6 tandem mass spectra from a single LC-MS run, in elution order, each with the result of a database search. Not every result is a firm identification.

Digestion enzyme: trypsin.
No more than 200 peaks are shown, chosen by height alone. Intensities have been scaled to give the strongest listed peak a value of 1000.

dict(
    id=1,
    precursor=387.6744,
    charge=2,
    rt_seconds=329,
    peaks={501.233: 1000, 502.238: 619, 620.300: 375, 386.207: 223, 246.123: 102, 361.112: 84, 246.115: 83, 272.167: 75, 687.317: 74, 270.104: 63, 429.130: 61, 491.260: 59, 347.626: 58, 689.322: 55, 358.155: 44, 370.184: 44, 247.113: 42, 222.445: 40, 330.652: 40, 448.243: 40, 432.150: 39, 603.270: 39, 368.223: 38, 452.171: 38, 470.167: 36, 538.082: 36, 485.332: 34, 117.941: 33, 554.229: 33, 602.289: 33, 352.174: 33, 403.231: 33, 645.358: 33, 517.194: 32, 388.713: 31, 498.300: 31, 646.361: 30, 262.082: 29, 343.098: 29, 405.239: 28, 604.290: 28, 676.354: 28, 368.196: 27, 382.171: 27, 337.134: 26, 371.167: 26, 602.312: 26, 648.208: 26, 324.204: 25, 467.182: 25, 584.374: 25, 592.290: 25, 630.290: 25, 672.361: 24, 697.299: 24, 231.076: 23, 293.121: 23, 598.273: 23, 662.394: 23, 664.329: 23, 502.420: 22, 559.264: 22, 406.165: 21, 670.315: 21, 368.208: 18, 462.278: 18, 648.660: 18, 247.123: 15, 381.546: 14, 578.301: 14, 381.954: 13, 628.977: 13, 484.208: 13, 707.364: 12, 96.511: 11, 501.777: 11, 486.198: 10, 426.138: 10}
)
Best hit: not identified
Measured neutral mass: 773.334 Da

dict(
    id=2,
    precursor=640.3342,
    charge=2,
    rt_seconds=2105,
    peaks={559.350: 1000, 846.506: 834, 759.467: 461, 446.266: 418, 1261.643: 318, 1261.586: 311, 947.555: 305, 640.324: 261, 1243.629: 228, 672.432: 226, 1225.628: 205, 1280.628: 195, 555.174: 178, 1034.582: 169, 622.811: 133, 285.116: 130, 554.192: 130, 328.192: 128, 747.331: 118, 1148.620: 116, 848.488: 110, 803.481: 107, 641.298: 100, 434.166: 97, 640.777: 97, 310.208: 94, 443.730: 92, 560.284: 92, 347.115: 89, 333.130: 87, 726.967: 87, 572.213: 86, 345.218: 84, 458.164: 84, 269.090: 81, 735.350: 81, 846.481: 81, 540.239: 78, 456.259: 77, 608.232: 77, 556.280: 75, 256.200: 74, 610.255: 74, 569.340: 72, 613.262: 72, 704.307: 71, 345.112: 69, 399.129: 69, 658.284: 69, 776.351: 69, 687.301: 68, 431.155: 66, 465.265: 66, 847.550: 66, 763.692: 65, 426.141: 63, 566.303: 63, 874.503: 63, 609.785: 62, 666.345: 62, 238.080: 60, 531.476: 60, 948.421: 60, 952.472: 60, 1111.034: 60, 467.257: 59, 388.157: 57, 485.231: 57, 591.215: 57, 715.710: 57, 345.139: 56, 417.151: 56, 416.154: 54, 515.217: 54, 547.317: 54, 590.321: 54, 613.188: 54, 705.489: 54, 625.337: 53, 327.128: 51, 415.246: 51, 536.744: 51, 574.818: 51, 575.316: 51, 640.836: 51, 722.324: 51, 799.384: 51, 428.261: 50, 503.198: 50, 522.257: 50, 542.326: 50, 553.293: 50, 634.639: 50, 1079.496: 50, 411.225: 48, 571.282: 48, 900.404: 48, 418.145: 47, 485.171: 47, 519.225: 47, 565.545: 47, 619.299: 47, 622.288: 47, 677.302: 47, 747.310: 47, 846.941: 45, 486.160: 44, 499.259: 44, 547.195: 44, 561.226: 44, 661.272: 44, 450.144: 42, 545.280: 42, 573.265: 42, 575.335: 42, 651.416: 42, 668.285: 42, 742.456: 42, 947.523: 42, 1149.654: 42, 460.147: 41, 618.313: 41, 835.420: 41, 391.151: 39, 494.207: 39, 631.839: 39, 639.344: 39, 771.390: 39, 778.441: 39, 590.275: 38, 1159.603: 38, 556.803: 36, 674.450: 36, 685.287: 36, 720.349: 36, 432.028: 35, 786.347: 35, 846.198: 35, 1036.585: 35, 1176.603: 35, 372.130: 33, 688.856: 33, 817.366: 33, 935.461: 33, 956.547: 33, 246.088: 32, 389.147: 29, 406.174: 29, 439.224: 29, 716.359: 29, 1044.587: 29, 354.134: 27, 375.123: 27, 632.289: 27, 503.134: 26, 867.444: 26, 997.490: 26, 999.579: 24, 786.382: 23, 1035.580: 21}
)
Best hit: MNSTSSIITIGR
P(correct): 99%
Close rivals: none close
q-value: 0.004; Measured neutral mass: 1278.654 Da
Matched peaks:
* 559.35 = y5
* 846.51 = y8
* 759.47 = y7
* 446.27 = y4
* 947.56 = y9
* 672.43 = y6
* 1034.58 = y10
* 328.19 = y3-17
* 1148.62 = y11
* 434.17 = b4
* 345.22 = y3
* 608.23 = b6
* 465.27 = y9-18^2
* 566.30 = y11-17^2
* 591.22 = b6-17
* 417.15 = b4-17
* 416.15 = b4-18
* 415.25 = y8-17^2
* 574.82 = y11^2
* 575.32 = y11^2 isotope
* 428.26 = y4-18
* 503.20 = b5-18
* 542.33 = y5-17
* 742.46 = y7-17
* 817.37 = b8-17
* 935.46 = b9
* 246.09 = b2
* 406.17 = a4
* 1035.58 = y10 isotope

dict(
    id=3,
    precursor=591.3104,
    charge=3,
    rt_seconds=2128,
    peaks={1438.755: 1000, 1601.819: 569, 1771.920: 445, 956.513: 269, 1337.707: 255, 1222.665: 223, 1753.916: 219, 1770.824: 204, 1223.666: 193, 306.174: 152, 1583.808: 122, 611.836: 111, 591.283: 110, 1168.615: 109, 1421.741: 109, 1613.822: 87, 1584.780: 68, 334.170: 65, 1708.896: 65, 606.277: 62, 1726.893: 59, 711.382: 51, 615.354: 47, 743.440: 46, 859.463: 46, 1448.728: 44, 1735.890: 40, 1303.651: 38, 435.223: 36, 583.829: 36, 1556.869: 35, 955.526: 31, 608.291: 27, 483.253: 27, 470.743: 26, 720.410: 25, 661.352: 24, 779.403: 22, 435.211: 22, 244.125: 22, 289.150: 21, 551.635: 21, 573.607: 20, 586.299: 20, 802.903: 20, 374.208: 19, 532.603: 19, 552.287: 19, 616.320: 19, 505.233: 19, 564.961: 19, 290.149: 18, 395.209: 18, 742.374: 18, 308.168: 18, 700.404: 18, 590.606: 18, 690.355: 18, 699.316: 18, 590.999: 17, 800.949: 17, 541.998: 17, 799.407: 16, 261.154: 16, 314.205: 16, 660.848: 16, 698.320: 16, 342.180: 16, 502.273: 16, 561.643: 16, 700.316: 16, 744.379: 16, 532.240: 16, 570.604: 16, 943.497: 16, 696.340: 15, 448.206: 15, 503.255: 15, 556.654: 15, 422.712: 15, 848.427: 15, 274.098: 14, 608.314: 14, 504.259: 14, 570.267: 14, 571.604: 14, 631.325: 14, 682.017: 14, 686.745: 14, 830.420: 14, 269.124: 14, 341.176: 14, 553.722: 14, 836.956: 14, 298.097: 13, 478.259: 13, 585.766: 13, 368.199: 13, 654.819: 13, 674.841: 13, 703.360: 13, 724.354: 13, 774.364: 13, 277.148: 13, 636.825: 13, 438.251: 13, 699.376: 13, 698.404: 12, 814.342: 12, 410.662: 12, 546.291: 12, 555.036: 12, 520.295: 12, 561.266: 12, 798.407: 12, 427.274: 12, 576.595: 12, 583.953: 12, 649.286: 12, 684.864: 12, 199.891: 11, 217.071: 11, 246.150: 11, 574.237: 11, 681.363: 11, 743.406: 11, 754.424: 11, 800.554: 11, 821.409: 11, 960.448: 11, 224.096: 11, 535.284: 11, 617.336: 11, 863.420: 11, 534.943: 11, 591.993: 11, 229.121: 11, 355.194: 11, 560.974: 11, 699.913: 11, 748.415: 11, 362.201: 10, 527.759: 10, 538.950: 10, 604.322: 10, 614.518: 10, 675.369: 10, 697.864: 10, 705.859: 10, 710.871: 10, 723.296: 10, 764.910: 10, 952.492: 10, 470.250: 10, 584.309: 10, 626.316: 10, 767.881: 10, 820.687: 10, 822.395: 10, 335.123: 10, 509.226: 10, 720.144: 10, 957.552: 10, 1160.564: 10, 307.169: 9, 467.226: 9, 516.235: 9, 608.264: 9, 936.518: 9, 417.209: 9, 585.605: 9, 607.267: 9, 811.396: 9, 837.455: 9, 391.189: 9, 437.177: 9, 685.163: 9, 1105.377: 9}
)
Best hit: no reliable match
Measured neutral mass: 1770.909 Da

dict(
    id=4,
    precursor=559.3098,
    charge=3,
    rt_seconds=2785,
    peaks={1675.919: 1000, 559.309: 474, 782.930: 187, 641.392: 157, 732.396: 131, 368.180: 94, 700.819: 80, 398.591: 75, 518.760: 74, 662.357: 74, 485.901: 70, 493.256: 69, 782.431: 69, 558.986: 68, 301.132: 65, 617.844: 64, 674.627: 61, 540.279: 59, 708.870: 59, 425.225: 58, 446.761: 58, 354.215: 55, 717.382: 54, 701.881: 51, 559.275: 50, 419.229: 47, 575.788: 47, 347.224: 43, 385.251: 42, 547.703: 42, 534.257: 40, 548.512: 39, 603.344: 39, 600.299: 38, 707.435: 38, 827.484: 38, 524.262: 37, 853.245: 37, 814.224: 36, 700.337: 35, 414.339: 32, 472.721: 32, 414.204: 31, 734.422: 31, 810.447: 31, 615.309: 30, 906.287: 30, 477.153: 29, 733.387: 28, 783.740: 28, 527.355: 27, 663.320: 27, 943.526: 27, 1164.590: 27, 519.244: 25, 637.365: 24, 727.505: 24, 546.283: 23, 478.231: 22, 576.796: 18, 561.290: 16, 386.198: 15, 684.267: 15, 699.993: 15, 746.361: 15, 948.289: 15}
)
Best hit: IVDRLHDWNILGPK
P(correct): 90%
Close rivals: none close
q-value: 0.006; Measured neutral mass: 1674.908 Da
Matched peaks:
* 1675.92 = prec
* 559.31 = prec^3
* 641.39 = y6
* 732.40 = y12^2
* 540.28 = y9^2
* 425.23 = b7^2
* 827.48 = y7
* 734.42 = b6
* 810.45 = y7-17
* 527.36 = y5

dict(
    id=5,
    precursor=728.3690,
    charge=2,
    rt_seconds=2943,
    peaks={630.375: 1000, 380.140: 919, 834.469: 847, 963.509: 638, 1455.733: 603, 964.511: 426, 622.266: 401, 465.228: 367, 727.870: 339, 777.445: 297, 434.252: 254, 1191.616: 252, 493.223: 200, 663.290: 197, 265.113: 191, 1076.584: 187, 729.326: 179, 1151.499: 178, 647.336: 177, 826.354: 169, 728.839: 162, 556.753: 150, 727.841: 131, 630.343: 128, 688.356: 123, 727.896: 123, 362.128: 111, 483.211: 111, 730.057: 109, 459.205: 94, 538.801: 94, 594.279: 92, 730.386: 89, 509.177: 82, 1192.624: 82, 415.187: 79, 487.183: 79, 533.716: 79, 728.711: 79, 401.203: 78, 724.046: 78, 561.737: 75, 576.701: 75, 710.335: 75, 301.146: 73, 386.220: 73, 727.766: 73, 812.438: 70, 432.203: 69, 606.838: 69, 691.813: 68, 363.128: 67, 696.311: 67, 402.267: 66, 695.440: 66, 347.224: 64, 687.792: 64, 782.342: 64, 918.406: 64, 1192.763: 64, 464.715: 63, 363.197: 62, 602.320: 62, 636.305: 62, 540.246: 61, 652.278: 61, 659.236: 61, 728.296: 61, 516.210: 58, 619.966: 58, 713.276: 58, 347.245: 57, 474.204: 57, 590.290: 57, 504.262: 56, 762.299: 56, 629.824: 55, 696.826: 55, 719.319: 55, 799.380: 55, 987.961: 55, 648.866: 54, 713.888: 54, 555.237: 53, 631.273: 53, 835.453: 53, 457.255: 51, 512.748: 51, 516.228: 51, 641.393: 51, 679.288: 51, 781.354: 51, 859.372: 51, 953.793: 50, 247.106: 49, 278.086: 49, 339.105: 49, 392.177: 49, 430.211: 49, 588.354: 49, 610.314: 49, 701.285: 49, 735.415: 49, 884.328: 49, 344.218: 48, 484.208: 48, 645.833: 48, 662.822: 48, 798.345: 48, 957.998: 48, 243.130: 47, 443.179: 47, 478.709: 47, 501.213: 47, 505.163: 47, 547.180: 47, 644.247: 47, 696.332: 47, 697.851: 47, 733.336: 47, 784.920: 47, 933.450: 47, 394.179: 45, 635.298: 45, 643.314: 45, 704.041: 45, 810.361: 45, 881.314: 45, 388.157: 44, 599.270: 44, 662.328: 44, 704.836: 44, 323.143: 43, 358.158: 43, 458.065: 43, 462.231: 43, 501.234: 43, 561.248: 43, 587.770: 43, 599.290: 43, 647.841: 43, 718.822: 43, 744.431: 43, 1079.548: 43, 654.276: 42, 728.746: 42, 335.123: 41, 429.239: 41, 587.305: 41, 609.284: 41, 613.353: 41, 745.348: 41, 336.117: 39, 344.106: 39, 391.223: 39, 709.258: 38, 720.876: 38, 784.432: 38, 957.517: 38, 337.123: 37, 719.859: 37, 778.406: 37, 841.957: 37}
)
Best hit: not identified
Measured neutral mass: 1454.723 Da

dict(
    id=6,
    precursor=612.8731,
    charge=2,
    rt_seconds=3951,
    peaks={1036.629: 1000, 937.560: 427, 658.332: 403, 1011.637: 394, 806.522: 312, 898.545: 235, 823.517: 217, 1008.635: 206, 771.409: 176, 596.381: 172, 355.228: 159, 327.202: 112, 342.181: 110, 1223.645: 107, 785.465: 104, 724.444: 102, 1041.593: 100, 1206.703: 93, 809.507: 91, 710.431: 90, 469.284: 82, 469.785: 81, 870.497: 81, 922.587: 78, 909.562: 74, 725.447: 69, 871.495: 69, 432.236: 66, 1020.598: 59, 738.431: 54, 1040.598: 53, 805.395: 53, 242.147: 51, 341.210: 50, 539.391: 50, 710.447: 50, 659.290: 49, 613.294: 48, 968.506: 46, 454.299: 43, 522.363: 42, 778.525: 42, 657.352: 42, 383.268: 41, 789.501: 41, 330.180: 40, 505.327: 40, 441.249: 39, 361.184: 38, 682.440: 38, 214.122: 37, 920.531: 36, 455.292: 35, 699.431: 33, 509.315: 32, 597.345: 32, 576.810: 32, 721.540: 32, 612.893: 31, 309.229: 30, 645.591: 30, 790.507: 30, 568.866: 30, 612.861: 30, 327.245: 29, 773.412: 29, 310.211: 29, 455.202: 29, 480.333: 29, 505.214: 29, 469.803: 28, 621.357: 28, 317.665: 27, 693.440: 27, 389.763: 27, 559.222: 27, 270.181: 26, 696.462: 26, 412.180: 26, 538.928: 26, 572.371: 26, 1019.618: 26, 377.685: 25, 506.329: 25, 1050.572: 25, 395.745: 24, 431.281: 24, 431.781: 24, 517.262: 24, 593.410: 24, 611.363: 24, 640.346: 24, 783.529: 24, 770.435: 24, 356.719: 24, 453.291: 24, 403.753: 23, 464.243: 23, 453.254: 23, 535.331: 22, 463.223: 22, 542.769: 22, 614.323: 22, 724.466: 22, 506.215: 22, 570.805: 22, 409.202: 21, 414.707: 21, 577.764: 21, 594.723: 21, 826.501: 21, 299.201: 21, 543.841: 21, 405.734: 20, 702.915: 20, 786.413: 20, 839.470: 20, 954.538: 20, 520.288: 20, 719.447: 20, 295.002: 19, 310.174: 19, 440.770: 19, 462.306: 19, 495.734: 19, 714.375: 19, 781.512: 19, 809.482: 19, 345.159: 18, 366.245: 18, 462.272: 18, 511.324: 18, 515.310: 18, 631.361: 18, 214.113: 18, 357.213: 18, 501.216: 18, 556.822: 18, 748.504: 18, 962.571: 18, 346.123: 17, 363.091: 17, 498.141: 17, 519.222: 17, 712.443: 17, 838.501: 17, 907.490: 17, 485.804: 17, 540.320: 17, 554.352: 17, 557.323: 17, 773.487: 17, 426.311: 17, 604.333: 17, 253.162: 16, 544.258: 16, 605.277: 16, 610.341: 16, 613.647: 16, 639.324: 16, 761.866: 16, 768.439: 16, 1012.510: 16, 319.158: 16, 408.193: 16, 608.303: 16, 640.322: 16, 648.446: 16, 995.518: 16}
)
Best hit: unassigned
Measured neutral mass: 1223.732 Da